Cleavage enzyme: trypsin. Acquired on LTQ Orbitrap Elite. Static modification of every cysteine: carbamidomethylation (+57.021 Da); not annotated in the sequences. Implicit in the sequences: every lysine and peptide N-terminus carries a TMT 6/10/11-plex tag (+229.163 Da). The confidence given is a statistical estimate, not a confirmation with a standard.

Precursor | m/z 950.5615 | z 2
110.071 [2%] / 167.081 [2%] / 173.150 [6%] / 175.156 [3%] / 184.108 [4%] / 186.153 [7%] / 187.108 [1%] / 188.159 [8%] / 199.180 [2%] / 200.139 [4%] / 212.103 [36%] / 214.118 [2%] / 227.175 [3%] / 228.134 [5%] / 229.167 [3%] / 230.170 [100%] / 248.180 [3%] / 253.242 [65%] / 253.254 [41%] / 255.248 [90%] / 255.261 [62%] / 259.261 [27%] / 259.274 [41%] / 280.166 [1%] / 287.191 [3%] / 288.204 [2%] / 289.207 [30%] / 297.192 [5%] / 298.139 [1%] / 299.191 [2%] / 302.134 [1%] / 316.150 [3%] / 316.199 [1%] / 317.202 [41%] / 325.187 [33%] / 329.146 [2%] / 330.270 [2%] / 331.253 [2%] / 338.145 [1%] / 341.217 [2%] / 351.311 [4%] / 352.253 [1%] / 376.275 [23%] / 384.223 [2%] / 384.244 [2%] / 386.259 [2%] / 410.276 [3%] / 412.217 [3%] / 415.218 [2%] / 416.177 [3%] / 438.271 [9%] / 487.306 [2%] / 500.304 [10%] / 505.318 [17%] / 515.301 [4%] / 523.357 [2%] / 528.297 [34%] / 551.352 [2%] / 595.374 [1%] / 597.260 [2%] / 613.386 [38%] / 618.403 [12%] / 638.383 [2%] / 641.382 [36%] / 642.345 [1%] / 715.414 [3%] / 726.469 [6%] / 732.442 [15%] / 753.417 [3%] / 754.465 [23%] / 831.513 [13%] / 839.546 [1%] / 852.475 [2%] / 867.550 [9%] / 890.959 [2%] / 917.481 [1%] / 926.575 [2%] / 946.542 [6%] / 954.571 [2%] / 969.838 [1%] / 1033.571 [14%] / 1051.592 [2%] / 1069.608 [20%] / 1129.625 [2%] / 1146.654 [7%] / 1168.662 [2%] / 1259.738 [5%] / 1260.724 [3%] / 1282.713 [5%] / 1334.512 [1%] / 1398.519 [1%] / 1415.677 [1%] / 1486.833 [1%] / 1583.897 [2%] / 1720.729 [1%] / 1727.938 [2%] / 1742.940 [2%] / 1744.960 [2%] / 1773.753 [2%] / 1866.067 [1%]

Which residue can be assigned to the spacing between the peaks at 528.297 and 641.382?
The gap equals 113.085 and corresponds to leucine or isoleucine (L/I), which has a residue mass of 113.084.

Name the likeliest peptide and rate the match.
SPNIILSDVNIEK (confidence 99%)

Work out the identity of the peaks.
y1 (376.275), y2 (505.318), y3 (618.403), y4 (732.442), y5 (831.513), y6 (946.542), y7 (1033.571), y8 (1146.654), y9 (1259.738), b1 (317.202), b3 (528.297), b4 (641.382), b5 (754.465), b6 (867.550), b8 (1069.608), b10 (1282.713), y2-H2O (487.306), y4-NH3 (715.414), y8-NH3 (1129.625), b8-H2O (1051.592), a1 (289.207), a2 (386.259), a3 (500.304), a4 (613.386), a5 (726.469), LSD-H2O internal (298.139), SDV internal (302.134), LSD internal (316.150), PNI internal (325.187), DVN internal (329.146), NII internal (341.217), LSDV internal (415.218), SDVN internal (416.177), PNII internal (438.271), PNIIL internal (551.352), PNIILS internal (638.383), intact tag (230.170)

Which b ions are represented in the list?
b1, b3, b4, b5, b6, b8 and b10.

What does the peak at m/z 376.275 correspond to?
The ion y1 accounts for m/z 376.275: the last residue (K), charge 1+.